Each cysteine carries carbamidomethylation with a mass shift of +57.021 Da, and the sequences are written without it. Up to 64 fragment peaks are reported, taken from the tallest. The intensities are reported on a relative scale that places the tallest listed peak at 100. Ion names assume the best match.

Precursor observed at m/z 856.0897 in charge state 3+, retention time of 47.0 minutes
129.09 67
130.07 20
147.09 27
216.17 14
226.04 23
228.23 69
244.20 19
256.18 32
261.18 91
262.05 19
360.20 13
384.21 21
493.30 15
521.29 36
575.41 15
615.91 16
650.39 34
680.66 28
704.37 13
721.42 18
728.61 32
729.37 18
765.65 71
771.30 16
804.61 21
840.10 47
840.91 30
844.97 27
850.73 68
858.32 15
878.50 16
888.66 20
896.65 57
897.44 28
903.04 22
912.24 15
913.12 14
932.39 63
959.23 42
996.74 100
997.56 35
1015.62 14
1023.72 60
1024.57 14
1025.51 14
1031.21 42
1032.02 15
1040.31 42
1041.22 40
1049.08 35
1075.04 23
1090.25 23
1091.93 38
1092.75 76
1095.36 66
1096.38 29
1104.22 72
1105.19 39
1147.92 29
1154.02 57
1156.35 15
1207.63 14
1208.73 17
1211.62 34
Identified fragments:
147.09	y1
261.18	y2
360.20	y3
575.41	y5
704.37	y6
888.66	y8
615.91	y11²⁺
680.66	y12²⁺
844.97	y15²⁺
959.23	y17²⁺
1023.72	y18²⁺
1091.93	y19²⁺
728.61	y19³⁺
1156.35	y20²⁺
256.18	b2
384.21	b3
521.29	b4
650.39	b5
878.50	b7
1207.63	b10
840.10	b14²⁺
896.65	b15²⁺
932.39	b16²⁺
996.74	b17²⁺
1040.31	b18²⁺
1104.22	b19²⁺
1154.02	b20²⁺
244.20	y2-NH3
228.23	a2
129.09	a1 or y1-H2O
771.30	y20³⁺ or y14-H2O²⁺
Top candidate: K(fo)VQHELDEAEERADIAESQVNK (0.35) / (fo)-KVQHELDEAEERADIAESQVNK (0.35) / another sequence or form (0.30)

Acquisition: Source species: Homo sapiens. Congo-red-stained endomyocardial biopsy sections; amyloid-rich areas laser-capture microdissected; S-Trap trypsin digestion; label-free nanoLC-MS/MS on Orbitrap Fusion. The sample: material: endomyocardial biopsy, amyloid-rich microdissected area; clinical group: cardiac amyloidosis; extract: S-Trap tryptic digest. Enzyme used for proteolysis: trypsin. Setup: Orbitrap Fusion, HCD. Expect fragment mass errors of up to 0.5 m/z.